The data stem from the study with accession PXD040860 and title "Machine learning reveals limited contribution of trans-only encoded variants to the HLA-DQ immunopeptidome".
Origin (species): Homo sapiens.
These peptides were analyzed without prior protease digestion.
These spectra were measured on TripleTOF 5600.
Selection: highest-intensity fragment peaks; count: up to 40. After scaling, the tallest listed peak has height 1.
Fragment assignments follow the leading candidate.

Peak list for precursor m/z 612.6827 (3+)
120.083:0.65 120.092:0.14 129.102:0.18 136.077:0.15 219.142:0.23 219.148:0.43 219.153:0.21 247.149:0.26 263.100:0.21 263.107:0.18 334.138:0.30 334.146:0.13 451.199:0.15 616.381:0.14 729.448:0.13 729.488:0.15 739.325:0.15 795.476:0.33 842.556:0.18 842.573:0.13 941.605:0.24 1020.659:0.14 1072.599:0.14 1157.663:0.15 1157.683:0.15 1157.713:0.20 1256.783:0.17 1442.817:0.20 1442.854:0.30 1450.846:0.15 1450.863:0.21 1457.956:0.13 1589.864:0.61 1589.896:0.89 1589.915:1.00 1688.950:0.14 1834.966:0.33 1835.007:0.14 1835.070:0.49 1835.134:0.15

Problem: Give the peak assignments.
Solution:
616.381	y5
729.448	y6
842.556	y7
941.605	y8
1157.683	y10
1256.783	y11
1442.817	y13
1589.896	y14
795.476	y14++
1688.950	y15
247.149	b2
129.102	y1-H2O
219.148	a2
334.138	int. FDA
120.083	imm. F

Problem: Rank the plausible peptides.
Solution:
1. FVFDAVTDVIIKNNLK [confident, 99%]

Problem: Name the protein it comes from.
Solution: Guanine nucleotide-binding protein G(i) subunit alpha-3 (GNAI3, P08754), residues 334 to 349; number of other genes with the same peptide: 2.

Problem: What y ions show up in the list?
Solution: y5, y6, y7, y8, y10, y11, y13, y14 and y15.

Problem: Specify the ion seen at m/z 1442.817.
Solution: The ion at m/z 1442.817 is y13, corresponding to the last 13 residues (DAVTDVIIKNNLK), charge 1+.

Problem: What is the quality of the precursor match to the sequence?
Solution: Against the calculated m/z of 612.6804, the error is +3.8 ppm.